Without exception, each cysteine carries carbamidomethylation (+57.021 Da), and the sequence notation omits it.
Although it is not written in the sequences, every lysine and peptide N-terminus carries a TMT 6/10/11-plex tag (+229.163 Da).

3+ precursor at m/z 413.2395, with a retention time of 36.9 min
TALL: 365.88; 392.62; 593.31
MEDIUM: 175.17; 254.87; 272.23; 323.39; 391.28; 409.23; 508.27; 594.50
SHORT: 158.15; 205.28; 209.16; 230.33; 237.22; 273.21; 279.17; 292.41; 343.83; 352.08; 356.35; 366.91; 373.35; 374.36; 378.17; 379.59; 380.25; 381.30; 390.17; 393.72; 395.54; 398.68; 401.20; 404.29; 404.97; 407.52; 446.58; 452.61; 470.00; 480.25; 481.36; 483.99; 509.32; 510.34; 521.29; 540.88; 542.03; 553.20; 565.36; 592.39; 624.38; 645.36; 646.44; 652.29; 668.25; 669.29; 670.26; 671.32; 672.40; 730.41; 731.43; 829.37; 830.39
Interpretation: SYIHVHPR
Confidence: 99%
Molecular formula: C54[13C]4H89N16[15N]O13 | Calculated monoisotopic mass: 1236.6930 Da | Share of listed intensity explained: 64% | Bond coverage: 6 of 7 | Source protein: Tenascin (PAPYR_951, A0ABQ8UT77) | Protein positions: 2363-2370 | Protein's organism: Paratrimastix pyriformis | Measured neutral mass: 1236.697 Da | Order not fixed by the main ion series: S1-Y2
Fragment assignments: 175.17 -> y1 +R, 272.23 -> y2 +P, 409.23 -> y3 +H, 508.27 -> y4 +V, 254.87 -> y4(2+), 645.36 -> y5 +H, 323.39 -> y5(2+), 480.25 -> b2 +SY, 593.31 -> b3 +I, 730.41 -> b4 +H, 365.88 -> b4(2+), 829.37 -> b5 +V, 483.99 -> b6(2+) +H, 158.15 -> y1-NH3, 391.28 -> y3-H2O, 565.36 -> a3, 481.36 -> b2 iso1, 509.32 -> y4 iso1, 594.50 -> b3 iso1, 646.44 -> y5 iso1, 731.43 -> b4 iso1

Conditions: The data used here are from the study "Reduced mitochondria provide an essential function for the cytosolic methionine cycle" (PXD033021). Organism: Paratrimastix pyriformis. Sample conditions: material: cells; tmt channels: differential centrifugation subcellular fractions (LOPIT). Proteolysis was carried out with trypsin. MS/MS on Orbitrap Fusion, fragmentation by CID. Fragments were measured at unit resolution, so match them within 0.5 m/z.